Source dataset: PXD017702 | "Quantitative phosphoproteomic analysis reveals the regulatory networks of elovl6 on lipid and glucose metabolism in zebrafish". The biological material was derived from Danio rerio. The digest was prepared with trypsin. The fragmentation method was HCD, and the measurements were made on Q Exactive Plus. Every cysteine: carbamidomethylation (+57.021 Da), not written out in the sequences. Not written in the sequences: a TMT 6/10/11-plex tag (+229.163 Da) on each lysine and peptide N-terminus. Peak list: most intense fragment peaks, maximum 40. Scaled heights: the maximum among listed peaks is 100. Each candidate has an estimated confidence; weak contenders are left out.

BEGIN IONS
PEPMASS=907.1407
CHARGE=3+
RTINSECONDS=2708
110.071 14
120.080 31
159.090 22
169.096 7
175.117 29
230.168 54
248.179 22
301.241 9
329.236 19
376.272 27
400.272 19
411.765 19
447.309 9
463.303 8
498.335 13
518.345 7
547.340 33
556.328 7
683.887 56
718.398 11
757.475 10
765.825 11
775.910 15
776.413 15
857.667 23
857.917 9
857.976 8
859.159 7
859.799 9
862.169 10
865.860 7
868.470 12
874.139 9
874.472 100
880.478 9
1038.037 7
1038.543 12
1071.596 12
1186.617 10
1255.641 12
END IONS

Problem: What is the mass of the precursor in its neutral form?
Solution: The neutral mass is 2718.400 Da, from (m/z − 1.00728) × 3.

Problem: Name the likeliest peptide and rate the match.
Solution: VAFPLAQDDS(+79.97)PGTSTTPARPLLR, probability 0.99

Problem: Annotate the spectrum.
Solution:
| m/z | ion |
|---|---|
| 874.47 | precursor-98^3 |
| 683.89 | y13^2 |
| 230.17 | intact tag |
| 547.34 | b3 |
| 120.08 | F immonium |
| 175.12 | y1 |
| 400.27 | b2 |
| 329.24 | b1 |
| 411.77 | y7^2 |
| 776.41 | y15-98^2 13C |
| 775.91 | y15-98^2 |
| 498.34 | y4 |
| 1255.64 | b10-98 |
| 1071.60 | b8 |
| 1038.54 | y20-98^2 13C |
| 718.40 | y14-98^2 |
| 1186.62 | b9 |
| 757.48 | b5 |
| 301.24 | a1 |
| 1038.04 | y20-98^2 |
| 556.33 | y10^2 |
| 169.10 | internal-PA |

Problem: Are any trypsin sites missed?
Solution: None present.

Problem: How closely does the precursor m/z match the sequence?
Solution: The expected m/z is 907.1388, making the error +2.1 ppm.

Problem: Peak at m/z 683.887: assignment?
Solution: The ion observed at m/z 683.887 is y13^2. It represents the last 13 residues (PGTSTTPARPLLR), charge 2+.